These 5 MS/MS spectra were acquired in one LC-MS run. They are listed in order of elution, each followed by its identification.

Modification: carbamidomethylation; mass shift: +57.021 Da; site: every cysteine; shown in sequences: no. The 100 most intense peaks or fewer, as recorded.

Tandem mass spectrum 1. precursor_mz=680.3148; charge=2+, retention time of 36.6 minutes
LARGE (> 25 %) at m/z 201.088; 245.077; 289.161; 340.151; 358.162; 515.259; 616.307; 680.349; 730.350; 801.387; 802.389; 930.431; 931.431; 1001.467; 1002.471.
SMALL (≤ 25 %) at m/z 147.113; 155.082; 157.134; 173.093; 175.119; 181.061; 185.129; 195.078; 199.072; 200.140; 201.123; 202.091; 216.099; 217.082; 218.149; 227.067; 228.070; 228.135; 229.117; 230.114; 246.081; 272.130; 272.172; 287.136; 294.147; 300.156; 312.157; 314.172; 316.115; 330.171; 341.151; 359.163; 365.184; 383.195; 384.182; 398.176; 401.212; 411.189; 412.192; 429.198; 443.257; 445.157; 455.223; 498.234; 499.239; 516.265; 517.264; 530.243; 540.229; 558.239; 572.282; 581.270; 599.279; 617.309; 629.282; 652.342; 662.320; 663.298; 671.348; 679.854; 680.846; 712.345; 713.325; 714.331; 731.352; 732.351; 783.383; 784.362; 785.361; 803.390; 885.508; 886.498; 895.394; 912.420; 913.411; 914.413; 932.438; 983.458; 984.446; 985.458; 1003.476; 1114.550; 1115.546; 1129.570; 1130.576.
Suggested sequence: EDLAEANTPENR picked at isotope +1
How sure: 99%
Modified residues: none; Theoretical neutral mass: 1357.6110 Da; Explained intensity: 80%; Bond coverage: 9 of 11; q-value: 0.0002; From protein: Purple acid phosphatase (A0A8R2AIB5); Location: 264-275
Labelled peaks:
801.39 y7
930.43 y8
245.08 b2
515.26 y4
1001.47 y9
730.35 y6
931.43 y8 13C
802.39 y7 13C
358.16 b3
340.15 b3-H2O
1002.47 y9 13C
616.31 y5
201.09 internal AE
289.16 y2
227.07 b2-H2O
731.35 y6 13C
175.12 y1
411.19 b4-H2O
516.27 y4 13C
913.41 y8-NH3
784.36 y7-NH3
498.23 y4-NH3
185.13 internal LA
713.33 y6-NH3
912.42 y8-H2O
429.20 b4
217.08 a2
1114.55 y10
617.31 y5 13C
932.44 y8 13C2
984.45 y9-NH3
341.15 b3-H2O 13C
246.08 b2 13C
157.13 internal LA-CO
359.16 b3 13C
173.09 internal AE-CO
314.17 internal LAE
803.39 y7 13C2
300.16 internal DLA
783.38 y7-H2O
712.35 y6-H2O
1003.48 y9 13C2
914.41 y8-NH3 13C
785.36 y7-NH3 13C
540.23 b5-H2O
229.12 internal DL
1115.55 y10 13C
558.24 b5
201.12 internal DL-CO
714.33 y6-NH3 13C
983.46 y9-H2O
216.10 internal NT
412.19 b4-H2O 13C
599.28 y5-NH3
732.35 y6 13C2
499.24 y4-NH3 13C
985.46 y9-NH3 13C
530.24 a5
287.14 internal ANT
517.26 y4 13C2
629.28 b6
228.07 b2-H2O 13C
202.09 internal AE 13C

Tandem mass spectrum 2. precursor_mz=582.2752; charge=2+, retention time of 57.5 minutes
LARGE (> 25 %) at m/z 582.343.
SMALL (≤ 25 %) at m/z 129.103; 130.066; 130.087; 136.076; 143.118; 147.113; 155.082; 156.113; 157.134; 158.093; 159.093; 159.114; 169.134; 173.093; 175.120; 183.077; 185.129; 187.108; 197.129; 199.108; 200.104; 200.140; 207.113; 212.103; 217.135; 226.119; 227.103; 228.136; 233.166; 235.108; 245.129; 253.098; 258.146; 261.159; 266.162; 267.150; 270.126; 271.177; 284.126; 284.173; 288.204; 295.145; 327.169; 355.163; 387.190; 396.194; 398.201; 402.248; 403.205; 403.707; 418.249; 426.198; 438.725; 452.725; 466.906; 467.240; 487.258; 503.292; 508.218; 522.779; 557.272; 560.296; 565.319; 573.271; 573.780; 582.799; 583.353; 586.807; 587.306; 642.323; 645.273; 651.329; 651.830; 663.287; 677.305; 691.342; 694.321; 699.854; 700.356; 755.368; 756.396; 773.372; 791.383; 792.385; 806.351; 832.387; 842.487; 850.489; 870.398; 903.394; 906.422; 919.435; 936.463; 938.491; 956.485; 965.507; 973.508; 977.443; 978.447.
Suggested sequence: SVADPHTGDHK
How sure: 99%
Modified residues: none; Theoretical neutral mass: 1162.5367 Da; Explained intensity: 22%; Bond coverage: 6 of 10; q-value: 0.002
Labelled peaks:
159.11 a2
129.10 y1-H2O
791.38 y7
187.11 b2
295.15 b6-H2O^2
147.11 y1
267.15 y2-NH3
396.19 y7^2
284.17 y2
130.09 y1-NH3
792.39 y7 13C
508.22 internal PHTGD
387.19 y7-H2O^2
977.44 y9
557.27 y5
773.37 y7-H2O
266.16 y2-H2O
284.13 internal ADP
355.16 b4-H2O
677.31 y6-NH3
645.27 internal PHTGDH
258.15 b3
573.27 precursor-H2O^2
978.45 y9 13C

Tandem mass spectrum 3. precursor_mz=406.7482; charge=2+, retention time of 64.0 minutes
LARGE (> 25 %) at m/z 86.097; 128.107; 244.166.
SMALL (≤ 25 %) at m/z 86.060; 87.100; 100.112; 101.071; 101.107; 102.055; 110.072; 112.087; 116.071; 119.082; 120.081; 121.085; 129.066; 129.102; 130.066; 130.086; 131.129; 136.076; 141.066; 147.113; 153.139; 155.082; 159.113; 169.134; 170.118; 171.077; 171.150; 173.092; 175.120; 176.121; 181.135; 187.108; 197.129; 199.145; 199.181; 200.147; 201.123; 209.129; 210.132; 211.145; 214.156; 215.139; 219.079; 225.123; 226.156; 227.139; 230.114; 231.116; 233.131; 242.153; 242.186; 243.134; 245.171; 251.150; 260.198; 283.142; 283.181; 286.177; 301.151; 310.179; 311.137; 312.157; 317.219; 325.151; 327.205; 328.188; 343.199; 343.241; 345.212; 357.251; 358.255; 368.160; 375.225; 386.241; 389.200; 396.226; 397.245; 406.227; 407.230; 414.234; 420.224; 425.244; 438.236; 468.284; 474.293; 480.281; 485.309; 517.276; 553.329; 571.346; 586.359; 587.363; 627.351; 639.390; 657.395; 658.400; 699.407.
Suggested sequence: [Acetyl]-IATQLPK
How sure: 90%
Modified residues: acetylation on the N-terminus; Theoretical neutral mass: 811.4804 Da; Explained intensity: 59%; Bond coverage: 6 of 6; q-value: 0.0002
Labelled peaks:
128.11 a1
86.10 L/I immonium
244.17 y2
147.11 y1
657.40 y6
129.10 y1-H2O
230.11 internal TQ
199.15 a2
586.36 y5
283.14 internal ATQ-H2O
227.14 b2
130.09 y1-NH3
226.16 y2-H2O
101.07 Q immonium
301.15 internal ATQ
357.25 y3
658.40 y6 13C
209.13 b2-H2O
245.17 y2 13C
587.36 y5 13C
639.39 y6-H2O
310.18 b3-H2O
87.10 L/I immonium 13C
438.24 b4-H2O
414.23 internal ATQL
101.11 K immonium
468.28 y4-NH3
343.20 internal TQL
358.26 y3 13C
485.31 y4
231.12 internal TQ 13C
328.19 b3
155.08 internal AT-H2O
214.16 internal QL-CO
211.15 internal LP
173.09 internal AT
200.15 a2 13C
210.13 b2-H2O 13C
242.15 internal QL

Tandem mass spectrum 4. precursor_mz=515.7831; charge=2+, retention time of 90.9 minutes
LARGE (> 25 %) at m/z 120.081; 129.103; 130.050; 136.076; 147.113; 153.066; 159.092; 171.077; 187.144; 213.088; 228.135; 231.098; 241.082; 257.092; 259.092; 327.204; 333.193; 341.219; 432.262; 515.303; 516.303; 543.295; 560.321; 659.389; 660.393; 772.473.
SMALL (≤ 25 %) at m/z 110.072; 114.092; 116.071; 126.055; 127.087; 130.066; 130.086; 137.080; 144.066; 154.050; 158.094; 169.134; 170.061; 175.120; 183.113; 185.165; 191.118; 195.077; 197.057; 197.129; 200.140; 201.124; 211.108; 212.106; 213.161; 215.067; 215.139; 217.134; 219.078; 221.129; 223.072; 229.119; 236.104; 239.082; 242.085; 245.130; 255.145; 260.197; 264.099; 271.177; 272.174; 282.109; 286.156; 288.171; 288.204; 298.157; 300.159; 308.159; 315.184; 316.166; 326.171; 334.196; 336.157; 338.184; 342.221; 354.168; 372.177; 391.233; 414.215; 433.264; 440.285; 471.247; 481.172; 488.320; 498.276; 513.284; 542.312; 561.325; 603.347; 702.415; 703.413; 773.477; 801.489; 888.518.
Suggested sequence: [Acetyl]-DTIVQVWK
How sure: 85%
Modified residues: acetylation on the N-terminus; Theoretical neutral mass: 1029.5495 Da; Explained intensity: 49%; Bond coverage: 6 of 7; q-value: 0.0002
Labelled peaks:
333.19 y2
659.39 y5
241.08 b2-H2O
259.09 b2
231.10 a2
772.47 y6
147.11 y1
341.22 internal IVQ
432.26 y3
130.05 a1
327.20 internal VQV
129.10 y1-H2O
159.09 W immonium
660.39 y5 13C
560.32 y4
543.30 y4-NH3
130.09 y1-NH3
773.48 y6 13C
354.17 b3-H2O
440.29 internal IVQV
334.20 y2 13C
316.17 y2-NH3
542.31 y4-H2O
372.18 b3
433.26 y3 13C
561.33 y4 13C
242.09 b2-H2O 13C
513.28 internal VQVW
414.22 internal QVW
471.25 b4
342.22 internal IVQ 13C
315.18 y2-H2O

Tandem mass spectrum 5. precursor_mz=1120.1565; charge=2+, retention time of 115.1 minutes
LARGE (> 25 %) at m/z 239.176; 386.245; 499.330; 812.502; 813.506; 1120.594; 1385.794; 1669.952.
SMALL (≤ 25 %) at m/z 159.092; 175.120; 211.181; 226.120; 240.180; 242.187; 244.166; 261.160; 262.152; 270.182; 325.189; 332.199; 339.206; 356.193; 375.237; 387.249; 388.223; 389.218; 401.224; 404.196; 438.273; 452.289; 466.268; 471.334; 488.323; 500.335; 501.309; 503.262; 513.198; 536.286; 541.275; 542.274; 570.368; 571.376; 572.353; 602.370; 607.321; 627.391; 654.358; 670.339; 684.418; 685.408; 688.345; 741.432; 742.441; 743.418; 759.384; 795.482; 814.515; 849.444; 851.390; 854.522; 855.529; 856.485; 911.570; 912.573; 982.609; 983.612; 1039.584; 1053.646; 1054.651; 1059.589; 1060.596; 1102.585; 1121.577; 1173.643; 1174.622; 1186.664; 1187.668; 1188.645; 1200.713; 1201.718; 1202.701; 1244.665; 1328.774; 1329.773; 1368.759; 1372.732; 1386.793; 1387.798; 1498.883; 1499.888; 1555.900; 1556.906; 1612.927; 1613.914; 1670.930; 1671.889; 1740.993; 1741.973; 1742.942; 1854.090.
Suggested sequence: [Delta:H(2)C(2)]-VLFLAGGGLGQFAAVPLNLISR
How sure: 90%
Modified residues: an acetaldehyde adduct on the N-terminus; Theoretical neutral mass: 2238.2889 Da; Explained intensity: 77%; Bond coverage: 19 of 21; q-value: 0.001; From protein: Phosphoserine aminotransferase (692964, Q2F5M8); Location: 69-90
Labelled peaks:
812.50 y7
386.25 b3
239.18 b2
1385.79 y13
813.51 y7 13C
499.33 b4
1669.95 y17
741.43 b8
911.57 y8
1386.79 y13 13C
1053.65 y10
1200.71 y11
570.37 b5
211.18 a2
982.61 y9
1740.99 y18
387.25 b3 13C
1201.72 y11 13C
262.15 y2
684.42 b7
175.12 y1
742.44 b8 13C
627.39 b6
1054.65 y10 13C
1612.93 y16
1328.77 y12
1555.90 y15
500.34 b4 13C
912.57 y8 13C
471.33 a4
1498.88 y14
983.61 y9 13C
854.52 b9
1556.91 y15 13C
1186.66 b12
375.24 y3
571.38 b5 13C
240.18 b2 13C
795.48 y7-NH3
1187.67 b12 13C
1329.77 y12 13C
814.52 y7 13C2
1387.80 y13 13C2
389.22 internal FLAG
1499.89 y14 13C
438.27 internal PLNL
488.32 y4
339.21 internal AAVP
855.53 b9 13C
325.19 internal PLN
602.37 y5
356.19 internal GLGQ
332.20 internal FLA
261.16 internal LF
1368.76 y13-NH3
404.20 internal GQFA

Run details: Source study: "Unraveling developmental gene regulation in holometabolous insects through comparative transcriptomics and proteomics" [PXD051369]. Sample source (organism): Bombyx mori. Sample conditions: material: whole animal; time: pupa, day 3 post-pupation; stage: pupa. Protease used: trypsin. Acquisition details: instrument Orbitrap Exploris 480, fragmentation HCD.